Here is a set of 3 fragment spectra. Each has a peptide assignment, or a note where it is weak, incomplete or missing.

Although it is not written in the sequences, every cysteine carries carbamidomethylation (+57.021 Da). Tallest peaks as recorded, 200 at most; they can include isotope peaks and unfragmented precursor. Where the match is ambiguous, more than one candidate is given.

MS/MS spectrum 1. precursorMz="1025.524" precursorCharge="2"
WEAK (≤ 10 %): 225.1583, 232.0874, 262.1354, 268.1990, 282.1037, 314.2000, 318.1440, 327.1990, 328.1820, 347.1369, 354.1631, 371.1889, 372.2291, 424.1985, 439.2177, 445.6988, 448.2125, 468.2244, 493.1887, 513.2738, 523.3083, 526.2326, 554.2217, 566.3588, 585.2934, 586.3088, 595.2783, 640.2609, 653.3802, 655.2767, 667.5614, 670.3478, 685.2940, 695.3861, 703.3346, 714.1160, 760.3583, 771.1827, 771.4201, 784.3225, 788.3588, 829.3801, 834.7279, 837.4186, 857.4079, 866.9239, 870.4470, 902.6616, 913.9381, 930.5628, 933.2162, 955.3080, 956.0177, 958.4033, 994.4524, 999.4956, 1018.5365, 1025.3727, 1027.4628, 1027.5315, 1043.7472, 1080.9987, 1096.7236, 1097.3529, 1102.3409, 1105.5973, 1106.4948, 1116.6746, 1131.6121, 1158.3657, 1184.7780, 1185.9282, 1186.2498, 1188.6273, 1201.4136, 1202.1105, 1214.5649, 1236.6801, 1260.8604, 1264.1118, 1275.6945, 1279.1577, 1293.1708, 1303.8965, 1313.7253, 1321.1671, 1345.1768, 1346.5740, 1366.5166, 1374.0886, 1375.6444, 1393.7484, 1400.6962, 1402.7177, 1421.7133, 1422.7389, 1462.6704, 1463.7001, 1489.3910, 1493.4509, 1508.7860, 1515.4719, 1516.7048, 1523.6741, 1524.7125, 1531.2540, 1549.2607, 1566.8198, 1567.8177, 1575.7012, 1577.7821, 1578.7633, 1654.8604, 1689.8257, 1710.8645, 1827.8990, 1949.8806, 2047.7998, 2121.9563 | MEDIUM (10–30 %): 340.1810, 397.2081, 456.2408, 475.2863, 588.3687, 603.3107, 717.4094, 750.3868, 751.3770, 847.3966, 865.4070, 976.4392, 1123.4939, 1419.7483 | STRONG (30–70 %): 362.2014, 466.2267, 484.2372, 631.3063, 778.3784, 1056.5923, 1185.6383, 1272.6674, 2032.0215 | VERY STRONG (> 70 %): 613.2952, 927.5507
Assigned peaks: {"225.1583": "b2", "340.1810": "b3", "362.2014": "y3", "397.2081": "b4", "466.2267": "b5-H2O", "475.2863": "y4", "484.2372": "b5", "493.1887": "FSEE internal", "588.3687": "y5", "603.3107": "a6", "613.2952": "b6-H2O", "631.3063": "b6", "717.4094": "y6", "750.3868": "a7", "760.3583": "b7-H2O", "778.3784": "b7", "837.4186": "a8", "847.3966": "b8-H2O", "865.4070": "b8", "927.5507": "y8", "976.4392": "b9-H2O", "994.4524": "b9", "1056.5923": "y9", "1123.4939": "b10", "1185.6383": "y10", "1272.6674": "y11", "1402.7177": "y12-NH3", "1419.7483": "y12", "1462.6704": "b13", "1566.8198": "y13", "1567.8177": "y13 M+1", "1710.8645": "y15"}
Match: [Delta:H(2)C(2)]-VVDGSFFSEEPLELLSQK, probability 90%
Monoisotopic mass: 2049.0306 Da
Backbone bonds with an ion: 13 of 17

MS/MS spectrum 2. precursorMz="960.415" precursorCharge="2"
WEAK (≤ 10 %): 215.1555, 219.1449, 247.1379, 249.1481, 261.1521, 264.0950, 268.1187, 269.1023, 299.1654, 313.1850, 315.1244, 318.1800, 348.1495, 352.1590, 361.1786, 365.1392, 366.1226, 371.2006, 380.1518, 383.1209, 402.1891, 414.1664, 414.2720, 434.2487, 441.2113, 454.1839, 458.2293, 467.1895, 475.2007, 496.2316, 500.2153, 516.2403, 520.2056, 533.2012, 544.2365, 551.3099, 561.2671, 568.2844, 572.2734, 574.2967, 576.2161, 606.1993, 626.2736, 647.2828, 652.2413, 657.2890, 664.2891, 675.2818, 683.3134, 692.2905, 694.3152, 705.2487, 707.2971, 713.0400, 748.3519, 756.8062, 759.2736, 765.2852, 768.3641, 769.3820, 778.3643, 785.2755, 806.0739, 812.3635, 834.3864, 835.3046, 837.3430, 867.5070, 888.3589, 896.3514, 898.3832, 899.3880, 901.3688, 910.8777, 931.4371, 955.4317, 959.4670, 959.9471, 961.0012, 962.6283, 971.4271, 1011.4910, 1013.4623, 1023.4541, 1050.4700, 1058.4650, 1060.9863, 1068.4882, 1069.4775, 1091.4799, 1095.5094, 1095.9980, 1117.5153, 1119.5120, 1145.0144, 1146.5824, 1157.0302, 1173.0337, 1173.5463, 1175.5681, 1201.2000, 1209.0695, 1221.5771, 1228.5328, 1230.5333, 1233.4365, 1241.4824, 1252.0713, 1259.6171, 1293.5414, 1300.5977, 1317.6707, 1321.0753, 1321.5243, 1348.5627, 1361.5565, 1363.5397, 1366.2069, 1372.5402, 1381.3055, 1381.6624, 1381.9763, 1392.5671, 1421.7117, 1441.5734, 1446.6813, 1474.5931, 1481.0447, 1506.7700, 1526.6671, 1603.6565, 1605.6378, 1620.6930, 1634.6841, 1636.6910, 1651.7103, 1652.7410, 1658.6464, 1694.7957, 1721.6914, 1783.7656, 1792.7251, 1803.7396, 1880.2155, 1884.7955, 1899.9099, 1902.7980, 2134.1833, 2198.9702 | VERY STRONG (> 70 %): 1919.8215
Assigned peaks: {"318.1800": "b3", "544.2365": "b5-NH3", "561.2671": "b5", "675.2818": "b6-NH3", "834.3864": "y8-CH4SO", "835.3046": "b7-NH3", "837.3430": "y15++", "898.3832": "y8", "910.8777": "y16++", "1050.4700": "y10-H2O", "1068.4882": "y10", "1919.8215": "p"}
Match: VFAENMCGLSEDATM[Oxidation]TK, probability 90%
Formula: C78H126N20O30S3
Monoisotopic mass: 1918.8111 Da
Backbone bonds with an ion: 6 of 16

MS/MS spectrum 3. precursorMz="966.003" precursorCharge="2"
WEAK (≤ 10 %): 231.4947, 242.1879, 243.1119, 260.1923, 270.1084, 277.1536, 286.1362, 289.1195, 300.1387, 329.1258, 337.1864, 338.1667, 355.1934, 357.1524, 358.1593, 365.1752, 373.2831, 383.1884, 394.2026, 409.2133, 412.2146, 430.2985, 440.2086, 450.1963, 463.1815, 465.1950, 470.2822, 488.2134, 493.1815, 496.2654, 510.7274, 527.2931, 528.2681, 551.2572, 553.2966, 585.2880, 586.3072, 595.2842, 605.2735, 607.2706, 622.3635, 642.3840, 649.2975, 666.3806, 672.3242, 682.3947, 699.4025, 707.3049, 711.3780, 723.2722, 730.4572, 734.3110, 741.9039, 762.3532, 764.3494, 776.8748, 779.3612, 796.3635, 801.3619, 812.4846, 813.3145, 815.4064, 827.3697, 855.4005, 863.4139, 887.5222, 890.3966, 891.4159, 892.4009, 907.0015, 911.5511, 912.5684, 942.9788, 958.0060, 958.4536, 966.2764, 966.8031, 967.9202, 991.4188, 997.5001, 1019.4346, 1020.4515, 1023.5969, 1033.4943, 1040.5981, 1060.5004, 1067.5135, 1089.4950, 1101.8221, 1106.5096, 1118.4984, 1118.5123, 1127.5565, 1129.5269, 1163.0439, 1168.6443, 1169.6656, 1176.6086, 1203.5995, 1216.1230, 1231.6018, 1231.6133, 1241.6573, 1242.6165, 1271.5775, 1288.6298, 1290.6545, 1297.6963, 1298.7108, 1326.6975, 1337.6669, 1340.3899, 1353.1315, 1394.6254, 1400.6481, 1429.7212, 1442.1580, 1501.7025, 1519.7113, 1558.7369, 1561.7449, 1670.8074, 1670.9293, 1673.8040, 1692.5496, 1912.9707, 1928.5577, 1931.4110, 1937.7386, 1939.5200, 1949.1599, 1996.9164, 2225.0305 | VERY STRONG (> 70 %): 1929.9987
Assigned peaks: {"242.1879": "y2-H2O", "243.1119": "b2-H2O", "260.1923": "y2", "373.2831": "y3", "430.2985": "y4", "642.3840": "y6", "699.4025": "y7", "812.4846": "y8", "911.5511": "y9", "1020.4515": "b8", "1040.5981": "y10", "1168.6443": "y11", "1271.5775": "b11-H2O", "1297.6963": "y12", "1298.7108": "y12 M+1", "1501.7025": "b13", "1558.7369": "b14"}
Match: M[Oxidation]LN[Ammonia-loss]YIEQEVIGPDGLIK, probability 25%; M[Oxidation]LNYIEQ[Ammonia-loss]EVIGPDGLIK, probability 15%; another sequence or form, probability 60%

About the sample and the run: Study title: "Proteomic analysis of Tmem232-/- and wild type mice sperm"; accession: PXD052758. The material is from Mus musculus. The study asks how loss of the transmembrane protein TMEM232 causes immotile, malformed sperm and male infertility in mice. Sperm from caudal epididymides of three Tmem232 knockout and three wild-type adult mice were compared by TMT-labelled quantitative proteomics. Protease for the digest: trypsin. Mass spectrometer: timsTOF Pro. Where isotope peaks gave a fragment's charge, it was converted to its singly charged m/z.